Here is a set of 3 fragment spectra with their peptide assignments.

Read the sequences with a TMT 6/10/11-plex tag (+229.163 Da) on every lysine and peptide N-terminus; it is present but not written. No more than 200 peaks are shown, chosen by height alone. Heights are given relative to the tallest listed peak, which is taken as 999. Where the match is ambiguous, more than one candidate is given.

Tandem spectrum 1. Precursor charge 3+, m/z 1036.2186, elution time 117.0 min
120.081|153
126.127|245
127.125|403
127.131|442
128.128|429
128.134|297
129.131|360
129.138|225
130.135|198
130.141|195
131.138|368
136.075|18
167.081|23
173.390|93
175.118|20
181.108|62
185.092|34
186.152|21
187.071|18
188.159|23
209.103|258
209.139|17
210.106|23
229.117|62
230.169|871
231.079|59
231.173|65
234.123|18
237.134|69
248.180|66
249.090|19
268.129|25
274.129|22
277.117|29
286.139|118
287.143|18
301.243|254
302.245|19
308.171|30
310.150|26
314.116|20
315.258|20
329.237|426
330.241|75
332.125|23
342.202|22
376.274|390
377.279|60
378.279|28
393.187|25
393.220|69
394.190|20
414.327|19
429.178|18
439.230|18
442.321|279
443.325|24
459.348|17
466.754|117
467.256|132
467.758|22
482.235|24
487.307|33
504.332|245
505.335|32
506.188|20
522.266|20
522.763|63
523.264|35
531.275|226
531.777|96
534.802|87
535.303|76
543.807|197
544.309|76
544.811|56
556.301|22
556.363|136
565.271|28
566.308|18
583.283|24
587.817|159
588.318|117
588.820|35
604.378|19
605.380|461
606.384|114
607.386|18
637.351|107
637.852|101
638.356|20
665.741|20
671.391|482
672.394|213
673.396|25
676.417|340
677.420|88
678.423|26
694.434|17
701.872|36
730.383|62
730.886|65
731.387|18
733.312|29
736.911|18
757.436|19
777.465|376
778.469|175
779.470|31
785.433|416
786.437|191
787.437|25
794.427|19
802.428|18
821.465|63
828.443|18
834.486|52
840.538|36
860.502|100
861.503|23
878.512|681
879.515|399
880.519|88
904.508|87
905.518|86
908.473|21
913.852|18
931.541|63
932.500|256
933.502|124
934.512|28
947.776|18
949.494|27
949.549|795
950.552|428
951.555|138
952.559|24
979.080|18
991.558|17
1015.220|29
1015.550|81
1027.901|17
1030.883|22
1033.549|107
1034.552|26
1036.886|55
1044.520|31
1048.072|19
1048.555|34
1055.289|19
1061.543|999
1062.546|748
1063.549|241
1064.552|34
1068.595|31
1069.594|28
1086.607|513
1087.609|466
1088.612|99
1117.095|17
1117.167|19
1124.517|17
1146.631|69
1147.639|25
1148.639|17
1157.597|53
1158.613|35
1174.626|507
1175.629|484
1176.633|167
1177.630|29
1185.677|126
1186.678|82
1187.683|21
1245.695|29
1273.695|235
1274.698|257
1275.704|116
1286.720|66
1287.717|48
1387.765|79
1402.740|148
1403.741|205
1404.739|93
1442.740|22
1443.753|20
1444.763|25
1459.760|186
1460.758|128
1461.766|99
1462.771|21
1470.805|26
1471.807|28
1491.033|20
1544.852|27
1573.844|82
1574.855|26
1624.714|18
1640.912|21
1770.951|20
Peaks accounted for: 1061.543 b7, 230.169 cleaved tag, 949.549 y7, 1062.546 b7 iso1, 878.512 y6, 1086.607 y8, 1174.626 b8, 1175.629 b8 iso1, 671.391 b4, 1087.609 y8 iso1, 605.380 y3, 127.131 reporter, 128.128 reporter, 950.552 y7 iso1, 329.237 b1, 785.433 b5, 127.125 reporter, 879.515 y6 iso1, 376.274 y1, 777.465 y5, 131.138 reporter, 129.131 reporter, 676.417 y4, 128.134 reporter, 442.321 b2, 209.103 internal-HA, 1274.698 b9 iso1, 932.500 b6, 301.243 a1, 126.127 reporter, 504.332 y2, 1063.549 b7 iso2, 1273.695 b9, 129.138 reporter, 672.394 b4 iso1, 1403.741 b10 iso1, 130.135 reporter, 543.807 y8 2+, 130.141 reporter, 786.437 b5 iso1, 1459.760 b11, 778.469 y5 iso1, 1176.633 b8 iso2, 120.081 imm F, 1402.740 b10, 951.555 y7 iso2, 556.363 b3, 1460.758 b11 iso1, 1185.677 y9, 933.502 b6 iso1, 286.139 internal-VEG, 1275.704 b9 iso2, 606.384 y3 iso1, 1033.549 a7, 860.502 y6-H2O, 1461.766 b11 iso2, 1088.612 y8 iso2, 1404.739 b10 iso2, 677.420 y4 iso1, 880.519 y6 iso2, 534.802 y8-H2O 2+, 904.508 a6, 905.518 a6 iso1, 1186.678 y9 iso1, 1387.765 y11, 535.303 y8-H2O 2+ iso1, 544.309 y8 2+ iso1, 330.241 b1 iso1, 237.134 internal-VH, 1146.631 a8, 1286.720 y10, 231.173 cleaved tag iso1, 931.541 y7-H2O, 229.117 internal-VE, 181.108 internal-HA-CO, 377.279 y1 iso1, 231.079 internal-M[Oxidation]T-H2O, 544.811 y8 2+ iso2, 1157.597 b8-NH3, 1287.717 y10 iso1, 1064.552 b7 iso3, 487.307 y2-NH3, 505.335 y2 iso1, 779.470 y5 iso2, 1044.520 b7-NH3, 1068.595 y8-H2O, 308.171 internal-VHA, 277.117 internal-FE, 1245.695 a9, 1177.630 b8 iso3, 1069.594 y8-H2O iso1, 934.512 b6 iso2, 1471.807 y12-CH4SO iso1, 378.279 y1 iso2, 678.423 y4 iso2, 310.150 internal-HAT, 1034.552 a7 iso1, 1470.805 y12-CH4SO, 673.396 b4 iso2, 268.129 internal-VEG-H2O, 1147.639 a8 iso1, 787.437 b5 iso2, 1444.763 b11-NH3 iso2, 952.559 y7 iso3, 443.325 b2 iso1, 210.106 internal-HA iso1, 861.503 y6-H2O iso1, 1442.740 b11-NH3, 342.202 internal-EIV, 1640.912 y14-CH4SO, 908.473 y15-H2O 2+, 1187.683 y9 iso2, 1462.771 b11 iso3, 1443.753 b11-NH3 iso1, 506.188 internal-DNFE, 757.436 a5, 414.327 a2, 302.245 a1 iso1, 249.090 internal-M[Oxidation]T, 439.230 internal-TTVH, 287.143 internal-VEG iso1, 187.071 internal-EG, 607.386 y3 iso2, 1148.639 a8 iso2, 209.139 internal-VH-CO
Matches:
  VINDNFEIVEGLM[Oxidation]TTVHATTATQK | secure
Formula: C130[13C]8H226N32[15N]2O44S; Theoretical neutral mass: 3105.6422 Da; Explained intensity: 87%; Cleavages seen: 22 of 23; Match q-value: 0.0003; Measured neutral mass: 3105.634 Da

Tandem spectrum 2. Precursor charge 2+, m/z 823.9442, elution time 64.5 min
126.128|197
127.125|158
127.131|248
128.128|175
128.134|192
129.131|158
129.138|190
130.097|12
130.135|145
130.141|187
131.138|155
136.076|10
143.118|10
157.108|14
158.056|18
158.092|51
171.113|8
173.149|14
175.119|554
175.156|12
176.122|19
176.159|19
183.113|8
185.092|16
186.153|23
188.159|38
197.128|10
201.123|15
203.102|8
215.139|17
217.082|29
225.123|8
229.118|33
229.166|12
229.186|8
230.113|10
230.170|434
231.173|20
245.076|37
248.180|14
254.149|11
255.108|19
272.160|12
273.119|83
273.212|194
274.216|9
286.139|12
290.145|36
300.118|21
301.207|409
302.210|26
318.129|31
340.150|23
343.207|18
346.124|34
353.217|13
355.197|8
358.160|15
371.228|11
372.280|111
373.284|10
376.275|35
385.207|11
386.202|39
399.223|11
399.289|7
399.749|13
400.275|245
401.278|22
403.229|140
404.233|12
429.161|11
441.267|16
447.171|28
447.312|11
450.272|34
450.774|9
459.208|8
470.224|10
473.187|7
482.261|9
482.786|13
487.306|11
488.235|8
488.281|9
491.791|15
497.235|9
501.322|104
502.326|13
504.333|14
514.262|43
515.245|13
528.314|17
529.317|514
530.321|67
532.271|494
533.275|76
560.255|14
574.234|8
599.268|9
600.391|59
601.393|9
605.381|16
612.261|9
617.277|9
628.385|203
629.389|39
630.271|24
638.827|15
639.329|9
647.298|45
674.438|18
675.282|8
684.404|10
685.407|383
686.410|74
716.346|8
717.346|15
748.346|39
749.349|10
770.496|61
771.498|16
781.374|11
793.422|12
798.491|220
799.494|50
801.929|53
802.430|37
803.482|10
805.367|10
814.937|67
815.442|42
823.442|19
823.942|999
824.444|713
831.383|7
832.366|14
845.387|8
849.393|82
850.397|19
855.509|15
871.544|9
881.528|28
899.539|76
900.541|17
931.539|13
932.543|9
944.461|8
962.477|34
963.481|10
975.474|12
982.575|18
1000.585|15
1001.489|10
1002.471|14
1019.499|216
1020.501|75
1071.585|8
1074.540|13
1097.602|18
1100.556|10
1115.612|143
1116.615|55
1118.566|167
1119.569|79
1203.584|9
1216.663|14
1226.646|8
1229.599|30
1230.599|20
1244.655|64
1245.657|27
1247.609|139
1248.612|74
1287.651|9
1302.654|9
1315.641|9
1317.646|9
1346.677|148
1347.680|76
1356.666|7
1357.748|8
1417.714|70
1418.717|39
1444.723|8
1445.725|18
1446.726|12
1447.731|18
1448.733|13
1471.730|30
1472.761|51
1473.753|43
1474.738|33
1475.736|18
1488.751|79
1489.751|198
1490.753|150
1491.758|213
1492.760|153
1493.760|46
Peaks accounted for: 823.942 parent 2+, 824.444 parent 2+ iso1, 175.119 y1, 529.317 b3, 532.271 y4, 230.170 cleaved tag, 301.207 b1, 685.407 b5, 127.131 reporter, 400.275 b2, 798.491 b6, 1019.499 y9, 628.385 b4, 126.128 reporter, 273.212 a1, 128.134 reporter, 129.138 reporter, 130.141 reporter, 128.128 reporter, 1118.566 y10, 127.125 reporter, 129.131 reporter, 131.138 reporter, 1346.677 y12, 130.135 reporter, 1115.612 b9, 403.229 y3, 1247.609 y11, 372.280 a2, 501.322 a3, 273.119 y2-NH3, 849.393 y7, 1119.569 y10 iso1, 899.539 b7, 1347.680 y12 iso1, 533.275 y4 iso1, 1020.501 y9 iso1, 686.410 b5 iso1, 1248.612 y11 iso1, 530.321 b3 iso1, 814.937 parent-H2O 2+, 1244.655 b10, 770.496 a6, 600.391 a4, 1116.615 b9 iso1, 1472.761 b12, 158.092 y1-NH3, 799.494 b6 iso1, 647.298 y5, 514.262 y4-H2O, 1473.753 b12 iso1, 815.442 parent-H2O 2+ iso1, 629.389 b4 iso1, 386.202 y3-NH3, 748.346 y6, 245.076 internal-DE, 290.145 y2, 962.477 y8, 346.124 internal-TDE, 229.118 internal-VE, 318.129 internal-TTD, 1229.599 y11-H2O, 217.082 internal-TD, 447.171 internal-TTDE, 881.528 b7-H2O, 1245.657 b10 iso1, 302.210 b1 iso1, 630.271 y5-NH3, 340.150 internal-DEL-H2O, 401.278 b2 iso1, 300.118 internal-TTD-H2O, 1230.599 y11-H2O iso1, 231.173 cleaved tag iso1, 850.397 y7 iso1, 176.122 y1 iso1, 982.575 b8-H2O, 1097.602 b9-H2O, 215.139 internal-IT, 900.541 b7 iso1, 771.498 a6 iso1, 185.092 internal-TT-H2O, 358.160 internal-DEL, 201.123 internal-VE-CO, 1000.585 b8, 1002.471 y9-NH3, 1216.663 a10, 832.366 y7-NH3, 157.108 y1-H2O, 502.326 a3 iso1, 515.245 y4-NH3, 404.233 y3 iso1, 286.139 internal-EVG, 272.160 internal-GIT, 385.207 internal-VEVG, 371.228 internal-VGIT, 254.149 internal-GIT-H2O, 399.223 internal-EVGI, 143.118 internal-GI-CO, 1001.489 y9-H2O, 963.481 y8 iso1, 197.128 internal-IT-H2O, 749.349 y6 iso1, 1100.556 y10-H2O, 373.284 a2 iso1, 601.393 a4 iso1, 274.216 a1 iso1, 871.544 a7, 944.461 y8-H2O, 203.102 internal-TT, 1226.646 b10-H2O, 171.113 internal-GI, 459.208 internal-TDEL, 1357.748 b11, 473.187 internal-DELD, 831.383 y7-H2O
Matches:
  AVEVGITTDELDR | secure
Formula: C67[13C]4H120N17[15N]O26; Theoretical neutral mass: 1645.8726 Da; Explained intensity: 84%; Cleavages seen: 12 of 12; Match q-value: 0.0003; Measured neutral mass: 1645.874 Da

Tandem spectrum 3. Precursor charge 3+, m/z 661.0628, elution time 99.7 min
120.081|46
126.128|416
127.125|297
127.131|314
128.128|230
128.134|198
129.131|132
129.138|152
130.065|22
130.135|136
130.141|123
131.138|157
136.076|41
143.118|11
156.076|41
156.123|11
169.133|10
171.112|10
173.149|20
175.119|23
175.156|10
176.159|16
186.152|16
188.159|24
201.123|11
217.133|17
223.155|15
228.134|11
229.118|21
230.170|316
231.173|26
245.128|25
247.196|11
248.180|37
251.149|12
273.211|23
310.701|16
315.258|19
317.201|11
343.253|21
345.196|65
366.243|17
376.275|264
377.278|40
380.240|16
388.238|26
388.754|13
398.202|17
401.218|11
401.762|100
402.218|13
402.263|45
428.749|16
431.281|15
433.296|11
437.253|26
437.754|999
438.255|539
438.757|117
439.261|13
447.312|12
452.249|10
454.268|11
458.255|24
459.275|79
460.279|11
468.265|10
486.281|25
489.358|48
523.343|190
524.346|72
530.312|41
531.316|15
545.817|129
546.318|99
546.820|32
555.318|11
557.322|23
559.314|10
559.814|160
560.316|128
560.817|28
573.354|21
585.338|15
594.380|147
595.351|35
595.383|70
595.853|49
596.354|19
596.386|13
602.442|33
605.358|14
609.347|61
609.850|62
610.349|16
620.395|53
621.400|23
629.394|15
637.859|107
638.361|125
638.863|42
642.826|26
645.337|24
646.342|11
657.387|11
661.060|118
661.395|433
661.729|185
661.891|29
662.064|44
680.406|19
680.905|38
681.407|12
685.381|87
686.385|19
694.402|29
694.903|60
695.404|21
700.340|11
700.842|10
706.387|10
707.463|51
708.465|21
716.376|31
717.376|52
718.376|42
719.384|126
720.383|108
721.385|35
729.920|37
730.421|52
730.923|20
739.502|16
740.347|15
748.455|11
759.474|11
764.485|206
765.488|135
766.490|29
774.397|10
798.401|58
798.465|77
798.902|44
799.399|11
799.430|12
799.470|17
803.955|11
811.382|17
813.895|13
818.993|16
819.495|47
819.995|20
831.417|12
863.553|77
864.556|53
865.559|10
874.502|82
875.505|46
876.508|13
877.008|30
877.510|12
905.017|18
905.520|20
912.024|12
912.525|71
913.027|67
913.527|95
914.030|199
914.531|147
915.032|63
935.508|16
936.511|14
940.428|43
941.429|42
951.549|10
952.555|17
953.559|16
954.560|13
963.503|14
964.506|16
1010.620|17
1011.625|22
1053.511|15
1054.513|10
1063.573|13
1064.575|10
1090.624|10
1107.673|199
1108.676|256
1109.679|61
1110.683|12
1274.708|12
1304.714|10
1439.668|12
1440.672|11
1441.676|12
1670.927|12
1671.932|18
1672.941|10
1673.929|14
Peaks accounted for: 437.754 b4 2+, 438.255 b4 2+ iso1, 126.128 reporter, 230.170 cleaved tag, 127.131 reporter, 127.125 reporter, 376.275 y1, 1108.676 y8 iso1, 128.128 reporter, 764.485 y5, 1107.673 y8, 128.134 reporter, 523.343 y2, 559.814 b6 2+, 131.138 reporter, 129.138 reporter, 594.380 y3, 130.135 reporter, 765.488 y5 iso1, 129.131 reporter, 560.316 b6 2+ iso1, 638.361 b8 2+ iso1, 130.141 reporter, 661.060 parent 3+, 438.757 b4 2+ iso2, 637.859 b8 2+, 874.502 b4, 863.553 y6, 524.346 y2 iso1, 595.383 y3 iso1, 345.196 b1, 609.850 b7 2+ iso1, 1109.679 y8 iso2, 609.347 b7 2+, 864.556 y6 iso1, 730.421 b10 2+ iso1, 707.463 y4, 875.505 b4 iso1, 120.081 imm F, 638.863 b8 2+ iso2, 530.312 internal-GKD, 377.278 y1 iso1, 729.920 b10 2+, 694.402 b9 2+, 766.490 y5 iso2, 560.817 b6 2+ iso2, 231.173 cleaved tag iso1, 486.281 b5 2+, 245.128 internal-PF, 708.465 y4 iso1, 730.923 b10 2+ iso2, 217.133 internal-PF-CO, 1010.620 y7, 428.749 b4-H2O 2+, 380.240 b3 2+, 610.349 b7 2+ iso2, 818.993 y11 2+, 585.338 internal-PFVGLA, 531.316 internal-GKD iso1, 876.508 b4 iso2, 596.386 y3 iso2, 402.218 b2, 439.261 b4 2+ iso3, 1274.708 b8, 1110.683 y8 iso3, 877.510 b4 iso3, 143.118 internal-GL-CO, 759.474 b3, 401.218 internal-PFVG, 317.201 a1, 865.559 y6 iso2, 171.112 internal-GL
Matches:
  DGKDPFVGLAFK | secure
Formula: C85[13C]12H152N17[15N]3O23; Theoretical neutral mass: 1980.1653 Da; Explained intensity: 63%; Cleavages seen: 11 of 11; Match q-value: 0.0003; Measured neutral mass: 1980.167 Da

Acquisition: Origin (species): Drosophila melanogaster. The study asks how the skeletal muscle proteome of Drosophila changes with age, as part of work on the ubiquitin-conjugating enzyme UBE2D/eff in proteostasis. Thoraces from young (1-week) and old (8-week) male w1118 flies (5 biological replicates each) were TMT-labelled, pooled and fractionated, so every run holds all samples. Experimental condition: run type: fraction series; strain: w1118; material: thorax (skeletal muscle), male; mixed conditions: age 1 week and 8 weeks; fraction: 3. The digesting enzyme was trypsin. MS/MS on Orbitrap Fusion, fragmentation by HCD.